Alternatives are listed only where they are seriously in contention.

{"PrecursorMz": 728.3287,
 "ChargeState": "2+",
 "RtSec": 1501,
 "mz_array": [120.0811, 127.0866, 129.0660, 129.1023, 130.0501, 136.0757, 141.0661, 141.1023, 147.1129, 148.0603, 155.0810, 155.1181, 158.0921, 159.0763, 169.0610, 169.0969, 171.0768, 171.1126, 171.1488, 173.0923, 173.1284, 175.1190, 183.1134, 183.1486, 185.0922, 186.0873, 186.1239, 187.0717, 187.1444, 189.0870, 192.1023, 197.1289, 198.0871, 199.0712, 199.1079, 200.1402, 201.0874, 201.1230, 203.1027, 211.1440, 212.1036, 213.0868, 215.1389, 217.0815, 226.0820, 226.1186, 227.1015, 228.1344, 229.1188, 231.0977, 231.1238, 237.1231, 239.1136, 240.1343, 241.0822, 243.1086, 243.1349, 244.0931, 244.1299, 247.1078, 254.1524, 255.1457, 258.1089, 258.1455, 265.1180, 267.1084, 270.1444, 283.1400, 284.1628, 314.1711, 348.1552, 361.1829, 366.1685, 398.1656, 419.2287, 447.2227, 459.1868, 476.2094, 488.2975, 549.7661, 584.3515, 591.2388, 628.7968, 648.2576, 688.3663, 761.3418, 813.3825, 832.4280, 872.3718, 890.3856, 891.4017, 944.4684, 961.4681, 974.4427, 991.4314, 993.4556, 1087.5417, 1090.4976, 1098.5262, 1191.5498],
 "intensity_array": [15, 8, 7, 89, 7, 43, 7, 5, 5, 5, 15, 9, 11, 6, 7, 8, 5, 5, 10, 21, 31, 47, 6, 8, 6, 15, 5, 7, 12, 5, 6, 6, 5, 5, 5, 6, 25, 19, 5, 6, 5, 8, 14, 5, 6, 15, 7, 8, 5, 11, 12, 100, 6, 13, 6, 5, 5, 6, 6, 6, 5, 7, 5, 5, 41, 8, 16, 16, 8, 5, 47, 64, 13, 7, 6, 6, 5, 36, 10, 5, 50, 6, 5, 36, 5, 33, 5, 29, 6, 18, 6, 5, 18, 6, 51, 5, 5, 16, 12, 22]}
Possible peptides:
- TYTVTEIGDDGER, 90%
Modifications: none
Theoretical neutral mass: 1454.6525 Da
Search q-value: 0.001
Precursor neutral mass: 1454.643 Da
Order not fixed by the main ion series: T1-Y2, G11-E12
Assignments:
136.0757 → Y immonium
158.0921 → y1-NH3+
159.0763 → GE-CO internal
169.0610 → GE-H2O internal
171.1126 → IG internal
173.1284 → TV-CO internal
175.1190 → y1+
183.1134 → TV-H2O internal
187.0717 → GE internal
201.1230 → TV internal
203.1027 → TE-CO internal
213.0868 → TE-H2O internal
215.1389 → EI-CO internal
231.0977 → TE internal
237.1231 → a2+
243.1349 → EI internal
247.1078 → b2-H2O+
265.1180 → b2+
348.1552 → b3-H2O+
361.1829 → y3+
366.1685 → b3+
447.2227 → b4-H2O+
459.1868 → y4-NH3+
476.2094 → y4+
591.2388 → y5+
648.2576 → y6+
761.3418 → y7+
872.3718 → y8-H2O+
890.3856 → y8+
991.4314 → y9+
1090.4976 → y10+
1191.5498 → y11+

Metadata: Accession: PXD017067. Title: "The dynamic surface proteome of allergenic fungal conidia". Recorded for this sample: organism: Alternaria alternata; material: resting conidia. enzyme=trypsin. The instrument used was Q Exactive.